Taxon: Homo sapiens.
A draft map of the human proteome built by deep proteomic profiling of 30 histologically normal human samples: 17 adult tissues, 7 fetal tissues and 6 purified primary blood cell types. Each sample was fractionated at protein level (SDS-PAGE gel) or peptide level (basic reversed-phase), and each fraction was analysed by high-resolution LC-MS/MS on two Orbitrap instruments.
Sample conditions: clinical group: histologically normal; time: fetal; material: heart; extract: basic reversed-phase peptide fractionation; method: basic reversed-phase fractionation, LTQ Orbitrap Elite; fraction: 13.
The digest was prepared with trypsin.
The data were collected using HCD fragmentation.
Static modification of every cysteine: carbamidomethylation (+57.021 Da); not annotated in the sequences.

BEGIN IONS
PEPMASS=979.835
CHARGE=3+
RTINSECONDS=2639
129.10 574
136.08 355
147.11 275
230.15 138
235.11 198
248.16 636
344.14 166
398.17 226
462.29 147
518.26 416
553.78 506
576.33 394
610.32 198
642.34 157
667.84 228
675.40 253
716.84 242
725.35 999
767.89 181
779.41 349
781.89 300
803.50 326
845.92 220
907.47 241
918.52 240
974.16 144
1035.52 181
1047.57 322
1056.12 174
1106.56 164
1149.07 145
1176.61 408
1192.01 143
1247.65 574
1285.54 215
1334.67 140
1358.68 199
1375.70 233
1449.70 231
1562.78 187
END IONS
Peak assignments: [(147.11, "y1"), (248.16, "y2"), (462.29, "y4"), (576.33, "y5"), (675.40, "y6"), (803.50, "y7"), (918.52, "y8"), (1047.57, "y9"), (1176.61, "y10"), (1247.65, "y11"), (1375.70, "y12"), (642.34, "b6"), (779.41, "b7"), (907.47, "b8"), (1035.52, "b9"), (518.26, "b9++"), (1106.56, "b10"), (553.78, "b10++"), (610.32, "b11++"), (1334.67, "b12"), (667.84, "b12++"), (1449.70, "b13"), (725.35, "b13++"), (1562.78, "b14"), (781.89, "b14++"), (845.92, "b15++"), (129.10, "y1-H2O"), (230.15, "y2-H2O"), (1358.68, "y12-NH3"), (716.84, "b13-NH3++"), (974.16, "p-NH3+++"), (344.14, "int. LDD")]
Proposed peptide: KALQ[+0.9840]EAHQQALDDLQAEEDKVNTLTK [very high, 98%]
Theoretical neutral mass: 2936.4727 Da
Bonds covered: 19 of 25
From protein: Myosin-7 (MYH7, P12883)
Residues: 997-1022
Protein's organism: Homo sapiens
Stretches of unproven order: K1-A6, T23-L24